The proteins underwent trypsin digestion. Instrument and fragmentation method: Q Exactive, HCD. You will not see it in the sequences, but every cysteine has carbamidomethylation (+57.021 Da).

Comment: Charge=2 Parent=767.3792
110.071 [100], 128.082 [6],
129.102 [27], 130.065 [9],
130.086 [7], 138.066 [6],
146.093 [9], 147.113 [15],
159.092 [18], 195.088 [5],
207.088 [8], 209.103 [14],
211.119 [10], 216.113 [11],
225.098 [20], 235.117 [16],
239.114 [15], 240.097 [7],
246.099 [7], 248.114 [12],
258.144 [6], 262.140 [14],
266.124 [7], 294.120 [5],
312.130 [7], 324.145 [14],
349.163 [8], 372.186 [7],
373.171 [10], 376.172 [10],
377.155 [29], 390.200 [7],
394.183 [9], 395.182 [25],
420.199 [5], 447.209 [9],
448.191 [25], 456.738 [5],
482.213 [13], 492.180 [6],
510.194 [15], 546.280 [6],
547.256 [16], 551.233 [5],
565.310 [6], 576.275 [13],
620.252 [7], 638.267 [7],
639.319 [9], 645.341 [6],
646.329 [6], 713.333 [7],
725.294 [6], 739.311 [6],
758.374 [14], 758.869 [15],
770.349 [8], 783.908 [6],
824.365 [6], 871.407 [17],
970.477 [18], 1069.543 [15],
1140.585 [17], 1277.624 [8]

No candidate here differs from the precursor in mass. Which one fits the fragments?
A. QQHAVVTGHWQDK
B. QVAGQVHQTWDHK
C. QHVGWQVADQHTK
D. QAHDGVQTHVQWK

Answer: A
Matched b and y ions by option: 13 for A, 1 for B, 2 for C and 1 for D.

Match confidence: secure
Matched peaks: 110.071 is H immonium | 129.102 is y1-H2O+ | 130.086 is y1-NH3+ | 147.113 is y1+ | 159.092 is W immonium | 195.088 is internal GH | 209.103 is internal HA | 239.114 is b2-H2O+ | 240.097 is b2-NH3+ | 258.144 is internal VTG | 262.140 is y2+ | 266.124 is internal QH | 324.145 is internal HW | 372.186 is y3-H2O+ | 373.171 is y3-NH3+ | 376.172 is b3-H2O+ | 377.155 is b3-NH3+ | 390.200 is y3+ | 394.183 is b3+ | 447.209 is b4-H2O+ | 448.191 is b4-NH3+ | 482.213 is internal TGHW | 546.280 is b5-H2O+ | 547.256 is b5-NH3+ | 576.275 is y4+ | 639.319 is y11++ | 645.341 is b6-H2O+ | 646.329 is b6-NH3+ | 713.333 is y5+ | 758.374 is p-H2O++ | 758.869 is p-NH3++ | 770.349 is y6+ | 871.407 is y7+ | 970.477 is y8+ | 1069.543 is y9+ | 1140.585 is y10+ | 1277.624 is y11+